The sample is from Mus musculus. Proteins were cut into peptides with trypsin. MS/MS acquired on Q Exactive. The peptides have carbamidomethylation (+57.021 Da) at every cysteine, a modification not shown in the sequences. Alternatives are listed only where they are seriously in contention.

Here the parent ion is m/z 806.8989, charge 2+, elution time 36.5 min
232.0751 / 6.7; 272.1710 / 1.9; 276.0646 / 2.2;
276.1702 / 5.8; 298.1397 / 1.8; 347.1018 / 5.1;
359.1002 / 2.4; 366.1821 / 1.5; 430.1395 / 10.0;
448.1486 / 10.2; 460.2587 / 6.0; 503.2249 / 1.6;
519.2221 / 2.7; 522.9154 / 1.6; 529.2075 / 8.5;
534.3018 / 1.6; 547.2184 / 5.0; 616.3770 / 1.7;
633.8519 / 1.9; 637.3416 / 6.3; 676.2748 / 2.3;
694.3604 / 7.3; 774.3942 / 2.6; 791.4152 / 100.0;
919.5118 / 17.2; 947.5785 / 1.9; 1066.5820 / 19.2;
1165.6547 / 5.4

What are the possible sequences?
  ACDTVFKPGPPGNPR (99%)

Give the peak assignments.
272.1710,y(2)
637.3416,y(6)
694.3604,y(7)
791.4152,y(8)
919.5118,y(9)
460.2587,y(9)++
1066.5820,y(10)
1165.6547,y(11)
633.8519,y(12)++
232.0751,b(2)
347.1018,b(3)
448.1486,b(4)
547.2184,b(5)
774.3942,y(8)-NH3
430.1395,b(4)-H2O
529.2075,b(5)-H2O
676.2748,b(6)-H2O
519.2221,a(5)
276.0646,internal CD
276.1702,internal FK

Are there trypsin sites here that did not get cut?
The peptide contains none.

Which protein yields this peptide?
Titin (Ttn, A2ASS6), residues 23538 to 23552.

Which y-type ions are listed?
y2, y6, y7, y8, y9, y10, y11 and y12.